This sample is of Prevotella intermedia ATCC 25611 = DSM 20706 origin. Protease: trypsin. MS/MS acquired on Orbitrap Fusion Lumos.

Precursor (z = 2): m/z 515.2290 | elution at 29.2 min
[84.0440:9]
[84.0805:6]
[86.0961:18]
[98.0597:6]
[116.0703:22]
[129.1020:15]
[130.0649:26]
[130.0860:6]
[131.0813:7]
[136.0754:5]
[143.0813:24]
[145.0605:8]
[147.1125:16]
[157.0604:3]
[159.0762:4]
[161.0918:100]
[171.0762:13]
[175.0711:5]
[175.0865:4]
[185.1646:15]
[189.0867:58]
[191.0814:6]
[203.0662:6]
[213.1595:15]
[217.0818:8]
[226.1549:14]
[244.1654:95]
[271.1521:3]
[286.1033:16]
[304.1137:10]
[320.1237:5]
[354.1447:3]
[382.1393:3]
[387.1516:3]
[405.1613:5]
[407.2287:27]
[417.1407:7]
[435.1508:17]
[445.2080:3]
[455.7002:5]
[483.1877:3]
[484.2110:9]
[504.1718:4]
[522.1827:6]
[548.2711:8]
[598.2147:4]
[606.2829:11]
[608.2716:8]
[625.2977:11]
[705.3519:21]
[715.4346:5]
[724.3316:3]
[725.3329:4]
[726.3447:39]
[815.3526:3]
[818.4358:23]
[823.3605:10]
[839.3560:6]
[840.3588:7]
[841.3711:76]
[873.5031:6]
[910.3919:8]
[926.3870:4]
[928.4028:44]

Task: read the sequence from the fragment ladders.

Precursor (2+) at m/z 515.2290: neutral mass 1028.443 Da.

Series: y; read from: C-terminus; start: water plus a proton (19.018):
y1 147.1125: +128.0947 = K
y2 244.1654: +97.0529 = P
y3 407.2287: +163.0633 = Y
y? 625.2977: +218.0690 = a gap that may be A + M(+15.99), or M + S (this step gives no order)
y? 726.3447: +101.0470 = T
y? 841.3711: +115.0264 = D
y? 928.4028: +87.0317 = S
From: last y ion; to: whole peptide (MH+); difference: 101.05 = T

Beginning at a proton (1.007), read the b ions from the N-terminus:
b2 189.0867: +188.0794 = a gap that may be G + M, or S + T (this step gives no order)
b3 304.1137: +115.0270 = D
b4 405.1613: +101.0476 = T

Partial sequence: TSDT(218.0690 Da)YPK.

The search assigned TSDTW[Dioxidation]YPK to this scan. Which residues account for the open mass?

Gap 218.0690 -> W[Dioxidation] (218.069)
Calculated mass 1028.445 Da; observed 1028.443 Da.

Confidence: very likely, 90%
Annotated peaks: 84.0805 = imm. K-NH3; 129.1020 = y1-H2O; 130.0860 = y1-NH3; 136.0754 = imm. Y; 147.1125 = y1; 161.0918 = a2; 171.0762 = b2-H2O; 175.0711 = SD-CO internal; 189.0867 = b2; 203.0662 = SD internal; 217.0818 = DT internal; 226.1549 = y2-H2O; 244.1654 = y2; 286.1033 = b3-H2O; 304.1137 = b3; 320.1237 = TW[Dioxidation] internal; 354.1447 = W[Dioxidation]Y-CO internal; 382.1393 = W[Dioxidation]Y internal; 387.1516 = b4-H2O; 405.1613 = b4; 407.2287 = y3; 417.1407 = DTW[Dioxidation]-H2O internal; 435.1508 = DTW[Dioxidation] internal; 455.7002 = y7-H2O^2+; 483.1877 = TW[Dioxidation]Y internal; 522.1827 = SDTW[Dioxidation] internal; 598.2147 = DTW[Dioxidation]Y internal; 608.2716 = y4-NH3; 625.2977 = y4; 726.3447 = y5; 823.3605 = y6-H2O; 841.3711 = y6; 910.3919 = y7-H2O; 928.4028 = y7